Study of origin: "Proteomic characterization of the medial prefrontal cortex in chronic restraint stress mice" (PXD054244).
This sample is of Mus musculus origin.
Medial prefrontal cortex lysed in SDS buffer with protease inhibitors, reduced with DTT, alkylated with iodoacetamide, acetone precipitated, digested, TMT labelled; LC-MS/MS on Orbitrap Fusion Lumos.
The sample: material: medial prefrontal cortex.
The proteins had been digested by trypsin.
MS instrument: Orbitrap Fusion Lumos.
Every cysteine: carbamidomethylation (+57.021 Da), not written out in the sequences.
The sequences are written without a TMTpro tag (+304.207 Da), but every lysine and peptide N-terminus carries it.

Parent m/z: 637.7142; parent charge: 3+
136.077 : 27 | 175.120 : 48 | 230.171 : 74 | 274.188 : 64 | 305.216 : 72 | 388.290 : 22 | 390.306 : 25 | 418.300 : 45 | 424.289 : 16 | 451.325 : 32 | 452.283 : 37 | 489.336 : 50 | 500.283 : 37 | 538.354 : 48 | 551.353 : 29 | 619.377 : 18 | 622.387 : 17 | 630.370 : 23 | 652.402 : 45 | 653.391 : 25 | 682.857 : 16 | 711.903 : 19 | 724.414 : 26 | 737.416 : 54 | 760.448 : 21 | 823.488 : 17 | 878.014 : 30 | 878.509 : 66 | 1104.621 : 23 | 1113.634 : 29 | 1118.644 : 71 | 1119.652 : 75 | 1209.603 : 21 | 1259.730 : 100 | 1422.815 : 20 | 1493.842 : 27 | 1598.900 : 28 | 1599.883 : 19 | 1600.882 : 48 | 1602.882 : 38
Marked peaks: Y immonium = 136.077 | y1 = 175.120 | y2 = 274.188 | tag ion = 305.216 | a1 = 390.306 | b1 = 418.300 | b2 = 489.336 | y4 = 500.283 | y8 2+ = 630.370 | b3 = 652.402 | y9 2+ = 711.903 | b5 = 878.509 | y8 = 1259.730 | y9 = 1422.815 | y10 = 1493.842
Proposed peptide: LAYPETKPEVR
Certainty: high
Mods: only the fixed ones
Formula: C75[13C]14H145N17[15N]4O24
Monoisotopic mass: 1910.1122 Da
Share of listed intensity explained: 45%
Backbone bonds with an ion: 7 of 10
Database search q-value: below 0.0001
Protein: Ubiquitin-protein ligase E3C (Ube3c, Q80U95)
Residues: 559-569
Precursor neutral mass: 1910.121 Da
Order not fixed by the main ion series: P4-E5, T6-K7, P8-E9